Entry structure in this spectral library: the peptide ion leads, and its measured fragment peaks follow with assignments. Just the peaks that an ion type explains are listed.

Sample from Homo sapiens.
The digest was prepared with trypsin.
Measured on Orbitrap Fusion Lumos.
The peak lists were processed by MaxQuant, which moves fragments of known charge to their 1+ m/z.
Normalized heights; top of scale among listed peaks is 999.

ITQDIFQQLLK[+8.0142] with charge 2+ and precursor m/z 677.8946
155.127 <136> [y1]
187.144 <277> [a2]
197.129 <84> [b2-H2O]
215.139 <160> [b2]
244.093 <127> [internal QD]
345.138 <77> [internal TQD]
458.224 <243> [b4]
509.356 <86> [y4]
637.412 <134> [y5]
784.482 <779> [y6]
897.567 <170> [y7]
1012.592 <999> [y8]
1122.638 <491> [y9-H2O]
1123.624 <347> [y9-NH3]
1140.654 <596> [y9]
1241.698 <163> [y10]
Assignment confidence: 99%